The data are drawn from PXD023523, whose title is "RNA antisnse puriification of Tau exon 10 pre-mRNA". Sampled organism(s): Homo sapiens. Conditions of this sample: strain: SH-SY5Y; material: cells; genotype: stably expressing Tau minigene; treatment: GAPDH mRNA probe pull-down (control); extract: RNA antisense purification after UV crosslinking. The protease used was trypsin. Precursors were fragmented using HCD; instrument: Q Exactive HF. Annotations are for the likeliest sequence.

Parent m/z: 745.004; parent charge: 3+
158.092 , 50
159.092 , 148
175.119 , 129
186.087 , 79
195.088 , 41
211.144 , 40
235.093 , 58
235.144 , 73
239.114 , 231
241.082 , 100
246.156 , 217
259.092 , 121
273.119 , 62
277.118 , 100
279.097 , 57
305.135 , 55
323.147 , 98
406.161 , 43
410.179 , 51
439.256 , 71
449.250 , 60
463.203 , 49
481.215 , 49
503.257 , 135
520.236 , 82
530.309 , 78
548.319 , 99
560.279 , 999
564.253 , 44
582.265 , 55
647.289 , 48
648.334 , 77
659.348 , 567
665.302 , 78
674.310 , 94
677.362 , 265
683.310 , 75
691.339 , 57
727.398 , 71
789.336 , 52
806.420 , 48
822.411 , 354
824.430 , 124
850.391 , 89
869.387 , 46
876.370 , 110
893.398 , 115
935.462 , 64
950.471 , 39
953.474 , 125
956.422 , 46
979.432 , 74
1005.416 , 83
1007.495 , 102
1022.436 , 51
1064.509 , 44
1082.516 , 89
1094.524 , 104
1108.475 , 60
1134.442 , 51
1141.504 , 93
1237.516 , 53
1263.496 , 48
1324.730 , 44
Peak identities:
y2 +SE: 235.09
y4 +RE: 520.24
y5 +K[Carbamyl]: 691.34
y7 +SD: 893.40
y8 +E: 1022.44
b2 +HT: 239.11
b4 +PL: 449.25
b5 +V: 548.32
b6 +E: 677.36
b7 +F: 824.43
b8 +E: 953.47
b9 +E: 1082.52
y5-NH3: 674.31
y6-NH3: 789.34
y7-NH3: 876.37
y8-NH3: 1005.42
y10-NH3: 1263.50
b5-H2O: 530.31
b6-H2O: 659.35
b7-H2O: 806.42
b8-H2O: 935.46
b9-H2O: 1064.51
int(EFE): 406.16
int(PLVE): 439.26
Peptide call: HTPLVEFEEEESDK[Carbamyl]RESE
Confidence in the match: 0.90
Molecular formula: C93H141N25O39; Calculated mass: 2231.9819 Da; Share of listed intensity explained: 38%; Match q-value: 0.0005; From protein: Methylcrotonoyl-CoA carboxylase subunit alpha, mitochondrial (MCCC1, Q96RQ3); Protein positions: 708-725; Species: Homo sapiens; Residues whose order the peaks leave open: H1-T2, P3-L4, S12-D13, R15-E16, S17-E18